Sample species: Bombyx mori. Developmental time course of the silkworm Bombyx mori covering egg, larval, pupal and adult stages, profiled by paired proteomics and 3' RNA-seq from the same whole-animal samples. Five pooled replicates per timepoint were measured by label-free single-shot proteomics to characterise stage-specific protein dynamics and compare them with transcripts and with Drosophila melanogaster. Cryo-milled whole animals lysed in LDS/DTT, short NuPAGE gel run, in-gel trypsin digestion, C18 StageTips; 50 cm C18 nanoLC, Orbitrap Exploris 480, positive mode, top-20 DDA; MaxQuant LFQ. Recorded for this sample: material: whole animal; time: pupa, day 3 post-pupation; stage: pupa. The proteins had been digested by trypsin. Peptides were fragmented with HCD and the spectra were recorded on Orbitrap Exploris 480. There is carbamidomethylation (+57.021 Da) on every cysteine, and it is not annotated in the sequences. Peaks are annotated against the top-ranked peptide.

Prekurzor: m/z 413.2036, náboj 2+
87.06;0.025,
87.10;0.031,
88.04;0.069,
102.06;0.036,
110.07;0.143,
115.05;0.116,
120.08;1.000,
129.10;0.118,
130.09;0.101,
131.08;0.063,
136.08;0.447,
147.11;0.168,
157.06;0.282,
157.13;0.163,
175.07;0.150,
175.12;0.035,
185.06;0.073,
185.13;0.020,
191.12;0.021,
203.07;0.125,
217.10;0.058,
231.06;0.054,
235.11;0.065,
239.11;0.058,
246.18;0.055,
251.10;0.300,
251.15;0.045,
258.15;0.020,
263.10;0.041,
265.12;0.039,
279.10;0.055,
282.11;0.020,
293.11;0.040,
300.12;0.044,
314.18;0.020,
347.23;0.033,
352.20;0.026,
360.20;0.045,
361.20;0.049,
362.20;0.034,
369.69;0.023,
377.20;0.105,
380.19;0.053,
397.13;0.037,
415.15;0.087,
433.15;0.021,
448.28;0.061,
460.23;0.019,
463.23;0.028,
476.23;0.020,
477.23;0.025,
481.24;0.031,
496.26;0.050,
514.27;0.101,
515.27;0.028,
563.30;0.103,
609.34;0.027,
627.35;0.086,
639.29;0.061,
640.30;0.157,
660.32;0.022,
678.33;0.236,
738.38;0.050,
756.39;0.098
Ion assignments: 120.08: imm F; 678.33: y6; 147.11: y1; 129.10: y1-H2O; 563.30: y5; 130.09: y1-NH3; 88.04: imm D; 235.11: a2; 448.28: y4; 246.18: y2; 263.10: b2; 347.23: y3; 660.32: y6-H2O; 433.15: DDTT internal
Candidate: FDDTTVK (prob. 0.99)
PTMs: none
Molecular formula: C36H56N8O14
Matched intensity: 36%
Bonds covered: 6 of 6
Protein: small monomeric GTPase (733058, Q19N36)
Position in protein: 66-72